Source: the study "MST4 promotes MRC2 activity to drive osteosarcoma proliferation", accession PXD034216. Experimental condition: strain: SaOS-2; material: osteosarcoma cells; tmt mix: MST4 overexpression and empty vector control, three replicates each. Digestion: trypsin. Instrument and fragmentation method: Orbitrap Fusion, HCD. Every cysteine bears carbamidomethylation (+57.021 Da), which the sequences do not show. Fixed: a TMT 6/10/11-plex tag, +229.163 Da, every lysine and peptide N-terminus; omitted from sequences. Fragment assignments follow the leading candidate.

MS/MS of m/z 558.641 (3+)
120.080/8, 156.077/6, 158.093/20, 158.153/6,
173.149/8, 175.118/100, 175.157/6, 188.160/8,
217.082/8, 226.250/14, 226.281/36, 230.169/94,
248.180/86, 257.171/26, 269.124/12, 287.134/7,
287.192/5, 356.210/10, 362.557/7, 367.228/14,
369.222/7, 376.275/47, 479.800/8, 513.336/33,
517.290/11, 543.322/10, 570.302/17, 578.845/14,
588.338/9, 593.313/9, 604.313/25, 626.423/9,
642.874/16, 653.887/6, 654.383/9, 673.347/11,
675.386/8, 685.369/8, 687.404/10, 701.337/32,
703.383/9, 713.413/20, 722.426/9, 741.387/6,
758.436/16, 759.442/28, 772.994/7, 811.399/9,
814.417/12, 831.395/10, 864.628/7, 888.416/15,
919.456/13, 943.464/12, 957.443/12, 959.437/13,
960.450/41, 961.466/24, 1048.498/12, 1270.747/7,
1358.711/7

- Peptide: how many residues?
  11 amino acid residues.

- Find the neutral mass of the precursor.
  Neutral mass = 3 × (m/z − 1.00728) = 1672.901 Da.

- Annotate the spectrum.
  y1 +K	376.275
y2 +H	513.336
y2++	257.171
y3 +L	626.423
b4	604.313
b5 +V	703.383
b7 +SE	919.456
b8 +E	1048.498
b5-H2O	685.369
a5	675.386
cleaved tag	230.169

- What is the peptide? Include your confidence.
  EASSVSEELHK (0.99)